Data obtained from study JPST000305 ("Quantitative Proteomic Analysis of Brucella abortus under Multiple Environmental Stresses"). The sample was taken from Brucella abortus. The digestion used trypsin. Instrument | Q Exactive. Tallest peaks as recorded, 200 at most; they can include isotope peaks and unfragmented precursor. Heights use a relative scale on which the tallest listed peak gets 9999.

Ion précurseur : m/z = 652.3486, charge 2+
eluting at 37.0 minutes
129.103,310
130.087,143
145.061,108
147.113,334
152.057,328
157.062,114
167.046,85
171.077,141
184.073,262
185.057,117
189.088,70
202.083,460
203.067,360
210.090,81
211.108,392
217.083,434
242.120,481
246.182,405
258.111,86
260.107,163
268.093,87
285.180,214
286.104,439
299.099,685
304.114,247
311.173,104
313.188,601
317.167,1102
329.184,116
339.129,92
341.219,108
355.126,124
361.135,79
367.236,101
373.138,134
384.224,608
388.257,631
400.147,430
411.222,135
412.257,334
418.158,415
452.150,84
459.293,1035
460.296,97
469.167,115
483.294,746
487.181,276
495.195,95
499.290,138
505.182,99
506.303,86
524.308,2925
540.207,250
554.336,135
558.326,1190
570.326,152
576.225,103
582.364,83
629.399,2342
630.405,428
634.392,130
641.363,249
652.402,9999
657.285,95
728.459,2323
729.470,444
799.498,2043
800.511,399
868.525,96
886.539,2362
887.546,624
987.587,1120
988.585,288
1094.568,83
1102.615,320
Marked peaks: 147.11 (y1 +K) | 246.18 (y2 +V) | 388.26 (y4 +AA) | 459.29 (y5 +A) | 629.40 (y7 +AV) | 799.50 (y9 +AV) | 886.54 (y10 +S) | 987.59 (y11 +T) | 1102.62 (y12 +D) | 202.08 (b3 +GGS) | 418.16 (b5 +DT) | 576.23 (b7 +SA) | 129.10 (y1-H2O) | 130.09 (y1-NH3) | 868.53 (y10-H2O) | 184.07 (b3-H2O) | 299.10 (b4-H2O) | 400.15 (b5-H2O) | 487.18 (b6-H2O) | 657.29 (b8-H2O) | 145.06 (GS internal) | 171.08 (TS-H2O internal) | 185.06 (SD-H2O internal) | 189.09 (TS internal) | 203.07 (SD internal) | 217.08 (DT internal) | 286.10 (SDT-H2O internal) | 304.11 (SDT internal) | 313.19 (AVAA internal) | 329.18 (SAVA internal) | 341.22 (AVAV internal) | 361.14 (GSDT internal) | 460.30 (y5+i) | 630.41 (y7+i) | 887.55 (y10+i) | 988.59 (y11+i)
Top candidate: GGSDTSAVAVAAAVK
Est. probability: 0.99
Monoisotopic mass: 1302.6779 Da; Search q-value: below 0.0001; Protein's organism: Brucella abortus; Precursor neutral mass: 1302.683 Da; Residues the ladder does not order: G1-S3, A9-V10